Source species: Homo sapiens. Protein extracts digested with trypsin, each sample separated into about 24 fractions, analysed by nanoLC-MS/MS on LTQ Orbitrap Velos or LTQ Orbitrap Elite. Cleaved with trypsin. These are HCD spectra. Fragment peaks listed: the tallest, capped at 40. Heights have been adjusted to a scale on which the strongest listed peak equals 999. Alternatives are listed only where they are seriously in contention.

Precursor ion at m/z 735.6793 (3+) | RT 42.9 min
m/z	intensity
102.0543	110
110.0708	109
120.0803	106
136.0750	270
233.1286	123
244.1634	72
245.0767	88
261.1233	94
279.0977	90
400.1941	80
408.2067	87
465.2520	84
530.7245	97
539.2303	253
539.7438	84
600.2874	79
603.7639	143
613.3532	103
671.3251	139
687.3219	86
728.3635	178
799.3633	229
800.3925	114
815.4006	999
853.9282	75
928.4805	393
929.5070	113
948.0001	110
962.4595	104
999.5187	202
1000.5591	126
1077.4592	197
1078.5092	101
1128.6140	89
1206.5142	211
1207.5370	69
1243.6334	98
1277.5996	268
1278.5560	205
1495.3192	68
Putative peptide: (ac)-AFTHTAQYDEAISDYFRK
Estimated confidence: 0.99
Modified residues: acetylation on the N-terminus | Error: -0.6 ppm | Share of listed intensity explained: 70% | Backbone bonds with an ion: 10 of 17 | Neutral mass: 2204.016 Da
Annotated peaks:
815.4006,y6
928.4805,y7
136.0750,imm Y
539.2303,b9²⁺
799.3633,b7
1206.5142,b10
999.5187,y8
1077.4592,b9
728.3635,y5
603.7639,b10²⁺
671.3251,b6
233.1286,a2
102.0543,imm E
110.0708,imm H
120.0803,imm F
613.3532,y4
530.7245,b9-NH3²⁺
261.1233,b2
279.0977,internal-YD
245.0767,internal-DE
408.2067,y6²⁺
400.1941,b7²⁺
600.2874,b5